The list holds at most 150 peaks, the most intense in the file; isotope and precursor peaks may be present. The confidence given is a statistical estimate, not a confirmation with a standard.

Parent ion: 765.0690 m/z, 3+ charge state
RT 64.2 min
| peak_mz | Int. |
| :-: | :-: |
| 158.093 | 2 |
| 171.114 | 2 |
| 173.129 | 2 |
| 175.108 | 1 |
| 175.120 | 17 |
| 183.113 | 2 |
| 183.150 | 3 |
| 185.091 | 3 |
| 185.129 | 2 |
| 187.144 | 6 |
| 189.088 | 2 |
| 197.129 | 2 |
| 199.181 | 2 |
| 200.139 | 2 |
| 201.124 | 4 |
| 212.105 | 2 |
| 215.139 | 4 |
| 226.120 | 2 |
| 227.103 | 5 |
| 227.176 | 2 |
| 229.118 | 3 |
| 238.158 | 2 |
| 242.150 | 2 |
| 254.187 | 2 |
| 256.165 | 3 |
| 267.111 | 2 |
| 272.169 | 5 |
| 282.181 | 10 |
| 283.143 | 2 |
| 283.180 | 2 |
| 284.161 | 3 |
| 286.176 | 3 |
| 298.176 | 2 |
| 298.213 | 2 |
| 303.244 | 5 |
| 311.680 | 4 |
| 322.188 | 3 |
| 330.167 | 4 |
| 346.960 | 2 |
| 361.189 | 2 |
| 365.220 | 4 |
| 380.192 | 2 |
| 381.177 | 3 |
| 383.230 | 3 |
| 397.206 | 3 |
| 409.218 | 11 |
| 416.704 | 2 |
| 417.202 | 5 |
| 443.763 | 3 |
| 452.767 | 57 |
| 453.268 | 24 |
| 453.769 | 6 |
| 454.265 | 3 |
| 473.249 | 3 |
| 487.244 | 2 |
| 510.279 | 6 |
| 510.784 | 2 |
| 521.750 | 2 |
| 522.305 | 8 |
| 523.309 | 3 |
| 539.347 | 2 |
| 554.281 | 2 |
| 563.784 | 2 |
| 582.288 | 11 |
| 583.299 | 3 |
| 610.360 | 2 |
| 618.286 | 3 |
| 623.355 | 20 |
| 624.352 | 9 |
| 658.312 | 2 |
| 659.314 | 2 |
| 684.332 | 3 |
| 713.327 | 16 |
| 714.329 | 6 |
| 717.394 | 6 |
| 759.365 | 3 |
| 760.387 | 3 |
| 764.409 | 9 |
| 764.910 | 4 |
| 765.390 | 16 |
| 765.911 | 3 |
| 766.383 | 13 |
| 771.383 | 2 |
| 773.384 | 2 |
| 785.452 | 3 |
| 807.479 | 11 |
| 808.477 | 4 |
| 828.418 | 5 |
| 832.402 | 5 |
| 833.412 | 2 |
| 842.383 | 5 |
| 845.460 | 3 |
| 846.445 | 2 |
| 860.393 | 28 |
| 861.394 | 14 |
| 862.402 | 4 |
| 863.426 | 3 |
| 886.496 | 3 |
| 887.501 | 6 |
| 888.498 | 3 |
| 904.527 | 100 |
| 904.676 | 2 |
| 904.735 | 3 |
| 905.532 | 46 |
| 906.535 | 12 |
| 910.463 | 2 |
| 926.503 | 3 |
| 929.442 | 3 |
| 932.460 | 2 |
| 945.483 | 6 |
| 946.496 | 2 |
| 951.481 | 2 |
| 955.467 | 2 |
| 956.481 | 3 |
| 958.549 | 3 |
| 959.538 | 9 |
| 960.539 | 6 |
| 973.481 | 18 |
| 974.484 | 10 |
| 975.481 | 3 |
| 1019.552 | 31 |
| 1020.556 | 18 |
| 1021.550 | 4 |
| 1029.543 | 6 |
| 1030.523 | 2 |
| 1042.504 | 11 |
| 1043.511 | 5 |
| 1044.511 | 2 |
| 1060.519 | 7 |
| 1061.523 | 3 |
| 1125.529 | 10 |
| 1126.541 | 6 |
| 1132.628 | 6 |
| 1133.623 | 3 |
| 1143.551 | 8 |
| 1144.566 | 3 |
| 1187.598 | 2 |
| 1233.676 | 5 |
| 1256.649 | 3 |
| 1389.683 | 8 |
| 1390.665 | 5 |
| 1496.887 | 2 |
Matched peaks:
| m/z | ion |
|---|---|
| 175.120 | y1 |
| 322.188 | y2 |
| 409.218 | y3 |
| 522.305 | y4 |
| 623.355 | y5 |
| 807.479 | y6 |
| 904.527 | y7 |
| 452.767 | y7^2+ |
| 1019.552 | y8 |
| 510.279 | y8^2+ |
| 1132.628 | y9 |
| 1233.676 | y10 |
| 717.394 | y12^2+ |
| 582.288 | b5 |
| 713.327 | b6 |
| 860.393 | b7 |
| 973.481 | b8 |
| 487.244 | b8^2+ |
| 1060.519 | b9 |
| 1389.683 | b12 |
| 158.093 | y1-NH3 |
| 887.501 | y7-NH3 |
| 443.763 | y7-H2O^2+ |
| 185.091 | b2-H2O |
| 298.176 | b3-H2O |
| 842.383 | b7-H2O |
| 955.467 | b8-H2O |
| 1042.504 | b9-H2O |
| 521.750 | b9-H2O^2+ |
| 1143.551 | b10-H2O |
| 1256.649 | b11-H2O |
| 175.108 | a2 |
| 832.402 | a7 |
| 945.483 | a8 |
| 173.129 | internal-LS-CO |
| 183.113 | internal-LS-H2O |
| 187.144 | internal-TI-CO |
| 189.088 | internal-ST |
| 197.129 | internal-TI-H2O |
| 201.124 | internal-LS |
| 215.139 | internal-TI |
| 229.118 | internal-LD |
| 254.187 | internal-PK[Propionyl]-CO |
| 267.111 | internal-HE |
| 282.181 | internal-PK[Propionyl] |
| 286.176 | internal-K[Propionyl]T |
| 330.167 | internal-TLD |
| 365.220 | internal-PK[Propionyl]T-H2O |
| 380.192 | internal-IHE |
| 383.230 | internal-PK[Propionyl]T |
| 397.206 | internal-DPK[Propionyl] |
| 453.268 | y7^2+ M+1 |
| 453.769 | y7^2+ M+2 |
| 510.784 | y8^2+ M+1 |
| 523.309 | y4 M+1 |
| 714.329 | b6 M+1 |
| 808.477 | y6 M+1 |
| 833.412 | a7 M+1 |
| 861.394 | b7 M+1 |
| 862.402 | b7 M+2 |
| 888.498 | y7-NH3 M+1 |
| 905.532 | y7 M+1 |
| 906.535 | y7 M+2 |
| 974.484 | b8 M+1 |
| 975.481 | b8 M+2 |
| 1020.556 | y8 M+1 |
| 1021.550 | y8 M+2 |
| 1043.511 | b9-H2O M+1 |
| 1044.511 | b9-H2O M+2 |
| 1061.523 | b9 M+1 |
| 1133.623 | y9 M+1 |
Candidate sequences:
1. TTIHEMFLSTLDPK[Propionyl]TISFR (prob. 0.90)
Modified residues: propionylation on K14; Formula: C104H165N25O31S; Calculated mass: 2292.1824 Da; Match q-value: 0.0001; From protein: Acyl-coenzyme A thioesterase 9, mitochondrial (ACOT9, Q9Y305); Protein's organism: Homo sapiens; Measured neutral mass: 2292.185 Da; Order not fixed by the main ion series: T1-E5

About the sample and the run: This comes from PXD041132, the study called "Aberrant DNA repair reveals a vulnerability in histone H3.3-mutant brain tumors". The sample material stems from Homo sapiens. The sample was digested using trypsin. Measured on Q Exactive HF (HCD).